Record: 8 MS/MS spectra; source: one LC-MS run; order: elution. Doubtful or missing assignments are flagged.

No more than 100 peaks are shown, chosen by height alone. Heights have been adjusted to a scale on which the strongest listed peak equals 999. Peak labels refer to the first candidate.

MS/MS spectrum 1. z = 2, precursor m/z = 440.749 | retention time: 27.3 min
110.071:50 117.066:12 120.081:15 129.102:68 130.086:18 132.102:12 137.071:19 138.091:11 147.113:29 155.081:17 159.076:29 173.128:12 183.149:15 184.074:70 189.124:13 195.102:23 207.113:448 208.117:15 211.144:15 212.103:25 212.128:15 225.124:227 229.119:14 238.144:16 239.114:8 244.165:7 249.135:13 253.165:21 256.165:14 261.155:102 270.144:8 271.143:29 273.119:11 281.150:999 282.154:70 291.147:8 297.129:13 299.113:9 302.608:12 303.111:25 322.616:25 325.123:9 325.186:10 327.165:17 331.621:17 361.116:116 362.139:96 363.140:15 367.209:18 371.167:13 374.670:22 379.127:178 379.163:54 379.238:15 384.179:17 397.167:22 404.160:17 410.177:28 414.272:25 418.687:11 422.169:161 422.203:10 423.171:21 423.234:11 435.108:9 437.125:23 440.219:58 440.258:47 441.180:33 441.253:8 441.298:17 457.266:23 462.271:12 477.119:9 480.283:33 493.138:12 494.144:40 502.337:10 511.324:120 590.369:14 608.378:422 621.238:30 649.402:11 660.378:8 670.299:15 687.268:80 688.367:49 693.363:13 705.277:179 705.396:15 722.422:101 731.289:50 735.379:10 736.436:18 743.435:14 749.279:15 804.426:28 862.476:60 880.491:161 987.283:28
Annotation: y6 608.378, parent 880.491, y5 511.324, y7 722.422, y1-H2O 129.102, y1 147.113, b2 159.076, y4 414.272, y1-NH3 130.086, y7-NH3 705.396, y5++ 256.165, b3 273.119
Match: SANPPGPLK
Match confidence: very likely
Not ruled out: none

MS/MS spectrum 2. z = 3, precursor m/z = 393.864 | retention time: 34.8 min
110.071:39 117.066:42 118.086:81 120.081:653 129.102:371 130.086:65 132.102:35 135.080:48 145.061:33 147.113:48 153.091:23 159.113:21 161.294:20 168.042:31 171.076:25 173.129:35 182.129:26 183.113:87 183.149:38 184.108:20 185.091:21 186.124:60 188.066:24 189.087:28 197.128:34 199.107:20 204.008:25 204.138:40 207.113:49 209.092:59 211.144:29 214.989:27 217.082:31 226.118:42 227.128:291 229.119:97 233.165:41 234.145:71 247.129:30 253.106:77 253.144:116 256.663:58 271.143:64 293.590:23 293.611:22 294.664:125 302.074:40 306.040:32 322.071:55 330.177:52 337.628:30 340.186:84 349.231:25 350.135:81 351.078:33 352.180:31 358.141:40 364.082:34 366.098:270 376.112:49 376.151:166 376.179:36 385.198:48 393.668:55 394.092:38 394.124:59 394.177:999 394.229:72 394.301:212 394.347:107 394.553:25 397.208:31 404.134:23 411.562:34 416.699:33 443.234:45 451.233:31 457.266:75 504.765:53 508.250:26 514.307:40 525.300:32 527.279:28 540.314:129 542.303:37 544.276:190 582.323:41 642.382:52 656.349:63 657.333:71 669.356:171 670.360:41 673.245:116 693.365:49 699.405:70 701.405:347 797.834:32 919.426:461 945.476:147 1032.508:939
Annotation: no assignments
Match: unassigned

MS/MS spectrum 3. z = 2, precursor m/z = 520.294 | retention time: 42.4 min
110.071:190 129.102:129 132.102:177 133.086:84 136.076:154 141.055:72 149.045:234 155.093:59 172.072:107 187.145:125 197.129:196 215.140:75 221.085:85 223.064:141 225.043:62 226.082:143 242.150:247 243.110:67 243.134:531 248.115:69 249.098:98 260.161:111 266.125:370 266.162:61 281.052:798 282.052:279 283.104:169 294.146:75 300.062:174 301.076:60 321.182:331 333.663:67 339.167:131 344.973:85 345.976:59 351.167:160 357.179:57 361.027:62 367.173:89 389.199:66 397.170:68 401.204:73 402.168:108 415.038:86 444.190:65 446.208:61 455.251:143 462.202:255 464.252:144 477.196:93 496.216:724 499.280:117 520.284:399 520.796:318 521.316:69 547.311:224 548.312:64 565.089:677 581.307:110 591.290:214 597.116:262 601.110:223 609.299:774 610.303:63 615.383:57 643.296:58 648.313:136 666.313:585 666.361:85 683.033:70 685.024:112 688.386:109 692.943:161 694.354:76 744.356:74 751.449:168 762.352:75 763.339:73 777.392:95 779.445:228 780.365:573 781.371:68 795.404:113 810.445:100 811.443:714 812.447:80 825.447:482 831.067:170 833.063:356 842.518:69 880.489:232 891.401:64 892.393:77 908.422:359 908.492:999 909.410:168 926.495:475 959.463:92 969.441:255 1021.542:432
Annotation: b8 908.492, y2-H2O 243.134, y7 825.447, y8 926.495, a8 880.489, b7 779.445, b2-H2O 197.129, imm H 110.071, y1 132.102, a7 751.449, a2 187.145, b5-H2O++ 260.161, y6 688.386, b6 666.361, b2 215.140
Match: ITHKGEIEI
Match confidence: very likely
Not ruled out: none

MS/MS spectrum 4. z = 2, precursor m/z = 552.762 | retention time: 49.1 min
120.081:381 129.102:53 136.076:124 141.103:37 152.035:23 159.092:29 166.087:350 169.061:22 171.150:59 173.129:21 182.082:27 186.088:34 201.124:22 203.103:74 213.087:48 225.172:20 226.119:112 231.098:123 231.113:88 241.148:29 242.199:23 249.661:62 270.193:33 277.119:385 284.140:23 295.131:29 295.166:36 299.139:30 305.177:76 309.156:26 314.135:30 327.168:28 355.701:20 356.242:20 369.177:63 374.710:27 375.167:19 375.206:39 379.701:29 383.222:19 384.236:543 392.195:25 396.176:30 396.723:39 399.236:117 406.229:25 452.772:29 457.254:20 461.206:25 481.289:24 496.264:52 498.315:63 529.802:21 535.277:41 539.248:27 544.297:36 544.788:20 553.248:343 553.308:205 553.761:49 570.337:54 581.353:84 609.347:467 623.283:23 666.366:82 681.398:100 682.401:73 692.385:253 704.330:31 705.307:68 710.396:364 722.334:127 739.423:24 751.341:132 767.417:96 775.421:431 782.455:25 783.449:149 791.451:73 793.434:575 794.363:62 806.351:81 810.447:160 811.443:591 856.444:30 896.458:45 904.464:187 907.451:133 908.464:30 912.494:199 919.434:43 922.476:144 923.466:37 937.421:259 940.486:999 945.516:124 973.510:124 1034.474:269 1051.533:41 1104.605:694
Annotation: no assignments
Match: unassigned
Part of the spectrum fits: RINPQTTEF, 2+, precursor 553.29. Ions: y1 166.087, b2 270.193, y2 295.131, b3 384.236, y3 396.176, b4 481.289, b5 609.347, b6 710.396, y6 722.334, b7 811.443, b8 940.486

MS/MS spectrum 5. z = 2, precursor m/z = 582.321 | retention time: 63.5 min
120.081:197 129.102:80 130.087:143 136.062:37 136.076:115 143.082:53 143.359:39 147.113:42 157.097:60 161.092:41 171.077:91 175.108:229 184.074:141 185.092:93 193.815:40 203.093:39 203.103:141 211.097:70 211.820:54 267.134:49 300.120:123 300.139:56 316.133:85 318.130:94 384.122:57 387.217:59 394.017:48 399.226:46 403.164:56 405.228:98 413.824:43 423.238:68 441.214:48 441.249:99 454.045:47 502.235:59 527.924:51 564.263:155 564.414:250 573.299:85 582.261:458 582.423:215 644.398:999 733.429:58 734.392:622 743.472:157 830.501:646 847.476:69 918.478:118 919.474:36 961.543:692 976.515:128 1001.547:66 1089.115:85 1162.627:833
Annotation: y6 644.398, y9 961.543, y8 830.501, a2 175.108, y7 743.472, y1-NH3 130.087, b2 203.103, b2-H2O 185.092, b3-H2O 316.133, y1-H2O 129.102, b5-H2O 502.235, b4-H2O 403.164, internal PSTL 399.226, y1 147.113
Match: TTMSVPSTLVK
Match confidence: near certain
Not ruled out: none

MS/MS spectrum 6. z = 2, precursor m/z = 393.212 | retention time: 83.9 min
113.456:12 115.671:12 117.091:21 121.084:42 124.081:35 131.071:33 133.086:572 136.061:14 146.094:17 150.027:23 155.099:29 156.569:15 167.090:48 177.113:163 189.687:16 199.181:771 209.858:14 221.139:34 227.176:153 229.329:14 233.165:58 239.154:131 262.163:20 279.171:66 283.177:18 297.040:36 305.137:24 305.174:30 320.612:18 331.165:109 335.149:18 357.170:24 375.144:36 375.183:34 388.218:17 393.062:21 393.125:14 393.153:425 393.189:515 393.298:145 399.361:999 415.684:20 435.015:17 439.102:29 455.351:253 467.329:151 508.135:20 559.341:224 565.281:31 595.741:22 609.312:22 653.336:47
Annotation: no assignments
Match: unknown

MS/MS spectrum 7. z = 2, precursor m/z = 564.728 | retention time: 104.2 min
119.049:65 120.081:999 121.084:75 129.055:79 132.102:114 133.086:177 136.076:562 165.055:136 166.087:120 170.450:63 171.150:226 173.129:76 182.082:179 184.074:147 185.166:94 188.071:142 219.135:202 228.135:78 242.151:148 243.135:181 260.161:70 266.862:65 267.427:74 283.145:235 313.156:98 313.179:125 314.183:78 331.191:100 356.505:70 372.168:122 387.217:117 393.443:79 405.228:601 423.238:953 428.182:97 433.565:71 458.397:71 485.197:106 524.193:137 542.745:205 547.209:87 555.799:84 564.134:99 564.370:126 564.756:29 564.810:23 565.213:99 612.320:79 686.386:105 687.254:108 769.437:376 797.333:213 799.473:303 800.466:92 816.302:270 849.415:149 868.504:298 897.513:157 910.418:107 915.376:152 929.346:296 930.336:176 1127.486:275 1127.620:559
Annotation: no assignments
Match: none found

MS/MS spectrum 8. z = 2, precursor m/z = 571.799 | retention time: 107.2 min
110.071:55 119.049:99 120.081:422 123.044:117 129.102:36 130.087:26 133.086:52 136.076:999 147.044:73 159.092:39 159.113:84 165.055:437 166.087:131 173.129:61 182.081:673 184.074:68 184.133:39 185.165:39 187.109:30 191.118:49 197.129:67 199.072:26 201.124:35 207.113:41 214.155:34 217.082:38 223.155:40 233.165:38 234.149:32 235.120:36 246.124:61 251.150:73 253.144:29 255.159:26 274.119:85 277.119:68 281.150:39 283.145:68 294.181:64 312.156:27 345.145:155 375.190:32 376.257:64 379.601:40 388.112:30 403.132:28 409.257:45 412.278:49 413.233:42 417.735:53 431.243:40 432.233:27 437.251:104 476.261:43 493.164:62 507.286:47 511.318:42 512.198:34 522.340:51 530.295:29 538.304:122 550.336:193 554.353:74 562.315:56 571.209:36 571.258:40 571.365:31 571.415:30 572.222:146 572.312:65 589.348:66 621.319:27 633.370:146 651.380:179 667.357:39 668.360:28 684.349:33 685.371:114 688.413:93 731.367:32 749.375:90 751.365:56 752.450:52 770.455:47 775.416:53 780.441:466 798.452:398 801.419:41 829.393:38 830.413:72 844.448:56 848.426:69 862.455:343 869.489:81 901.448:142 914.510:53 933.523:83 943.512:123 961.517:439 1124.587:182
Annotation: imm Y 136.076, y1 182.081, b7-H2O 780.441, b8 961.517, imm F 120.081, b7 798.452, b5 550.336, b6 651.380, y2 345.145, b6-H2O 633.370, b8-H2O 943.512, b4 437.251, a2 159.113, a8 933.523, internal LH 251.150, imm H 110.071, a5 522.340, a7 770.455, a4 409.257, internal LH-CO 223.155, b2 187.109
Match: SVLHLTFYY
Match confidence: very likely
Not ruled out: none

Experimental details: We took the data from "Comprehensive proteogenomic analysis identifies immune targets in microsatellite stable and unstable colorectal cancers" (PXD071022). In terms of species, the sample is from Homo sapiens. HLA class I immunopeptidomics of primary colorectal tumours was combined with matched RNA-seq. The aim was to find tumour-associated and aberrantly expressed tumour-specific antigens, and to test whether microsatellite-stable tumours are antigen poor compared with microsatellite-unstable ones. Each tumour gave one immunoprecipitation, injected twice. Sample details: material: primary tumor tissue (colon); clinical group: gastrointestinal stromal tumor; extract: HLA class I peptides (W6/32 immunoprecipitation). These peptides were analyzed without prior protease digestion. Run on Orbitrap Ascend.